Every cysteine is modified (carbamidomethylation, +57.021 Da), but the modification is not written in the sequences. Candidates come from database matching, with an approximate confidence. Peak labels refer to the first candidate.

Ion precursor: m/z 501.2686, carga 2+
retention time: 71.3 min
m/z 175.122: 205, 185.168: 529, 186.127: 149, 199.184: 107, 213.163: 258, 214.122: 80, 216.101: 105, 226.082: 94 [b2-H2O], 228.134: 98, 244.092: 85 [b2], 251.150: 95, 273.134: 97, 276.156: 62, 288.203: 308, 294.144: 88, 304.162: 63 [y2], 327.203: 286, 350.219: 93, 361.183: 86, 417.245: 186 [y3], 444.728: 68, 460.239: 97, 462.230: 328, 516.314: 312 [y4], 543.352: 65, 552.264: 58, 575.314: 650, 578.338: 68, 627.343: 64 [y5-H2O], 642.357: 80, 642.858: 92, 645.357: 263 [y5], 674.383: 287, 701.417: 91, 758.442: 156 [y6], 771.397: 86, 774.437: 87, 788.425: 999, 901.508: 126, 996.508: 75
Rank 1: ENLEVLER (almost certain, 99%)
Calculated mass: 1000.5189 Da
Error: +3.7 ppm
Cleavages seen: 5 of 7
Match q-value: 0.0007
Protein: DUF507 family protein (aq_1752, O67633)
Location: 62-69
Species: Aquifex aeolicus
Order not shown by the fragments: E1-N2, E7-R8

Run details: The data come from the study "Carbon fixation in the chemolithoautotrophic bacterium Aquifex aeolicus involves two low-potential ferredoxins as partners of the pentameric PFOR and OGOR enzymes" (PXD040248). This one is from Aquifex aeolicus. Recorded for this sample: strain: VF5; material: cells; medium: SME mineral medium with thiosulfate under H2/CO2; time: late exponential phase; extract: total protein extract (5% SDS), S-Trap digestion. Protease for the digest: trypsin. The measurements used Q Exactive as the mass spectrometer and HCD for fragmentation.